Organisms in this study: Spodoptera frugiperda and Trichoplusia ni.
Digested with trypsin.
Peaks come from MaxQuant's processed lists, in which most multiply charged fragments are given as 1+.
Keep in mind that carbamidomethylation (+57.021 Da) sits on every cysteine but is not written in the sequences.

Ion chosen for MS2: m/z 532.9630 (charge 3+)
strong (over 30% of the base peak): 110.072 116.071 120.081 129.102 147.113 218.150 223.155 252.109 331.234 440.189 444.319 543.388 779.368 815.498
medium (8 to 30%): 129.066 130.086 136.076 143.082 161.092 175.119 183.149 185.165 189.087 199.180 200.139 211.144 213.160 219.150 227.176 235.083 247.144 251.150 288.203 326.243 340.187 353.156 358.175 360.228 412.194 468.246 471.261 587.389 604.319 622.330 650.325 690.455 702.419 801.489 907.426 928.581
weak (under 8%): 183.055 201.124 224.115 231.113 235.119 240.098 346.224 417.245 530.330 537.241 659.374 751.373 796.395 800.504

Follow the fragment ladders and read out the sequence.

For the precursor at m/z 532.9630 in charge state 3+, the neutral mass is 1595.867 Da.

y ladder, starting at 19.018 for water plus a proton, read from the C-terminus:
y1 147.113: +128.095 = K
y2 218.150: +71.037 = A
y3 331.234: +113.084 = L/I
y4 444.319: +113.085 = L/I
y5 543.388: +99.069 = V
y6 690.455: +147.067 = F
Last y ion to MH+: 906.42 = a gap that this step does not resolve

b series | from N-terminus | start H+ (1.007):
b2 189.087: +188.080 = tentatively G + M, or S + T, order unknown
b4 440.189: +251.102 = tentatively H + N, order unknown
b5 537.241: +97.052 = P
b6 650.325: +113.084 = L/I
b7 779.368: +129.043 = E
b8 907.426: +128.058 = Q

What the steps support is (188.080 Da)(251.102 Da)PLEQFVLLAK; they leave the rest open. L = Leu or Ile.

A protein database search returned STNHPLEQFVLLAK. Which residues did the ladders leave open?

Gap 188.080 -> ST (188.080)
Gap 251.102 -> NH (251.102)
The peptide's calculated mass is 1595.867 Da.

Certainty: near certain, 99%
Annotation: 110.072 -> Imm-H; 120.081 -> Imm-F; 129.102 -> y1-H2O; 130.086 -> y1-NH3; 147.113 -> y1; 161.092 -> a2; 183.149 -> int(PL-CO); 185.165 -> int(VL-CO); 189.087 -> b2; 199.180 -> int(LL-CO); 200.139 -> y2-H2O; 201.124 -> y2-NH3; 211.144 -> int(PL); 213.160 -> int(VL); 218.150 -> y2; 219.150 -> int(FV-CO); 224.115 -> int(NH-CO); 227.176 -> int(LL); 235.119 -> int(HP); 247.144 -> int(FV); 252.109 -> int(NH); 326.243 -> int(VLL); 331.234 -> y3; 340.187 -> int(PLE); 353.156 -> int(TNH); 360.228 -> int(FVL); 412.194 -> a4; 440.189 -> b4; 444.319 -> y4; 468.246 -> int(PLEQ); 537.241 -> b5; 543.388 -> y5; 622.330 -> a6; 650.325 -> b6; 690.455 -> y6; 751.373 -> a7; 779.368 -> b7; 801.489 -> y7-NH3; 907.426 -> b8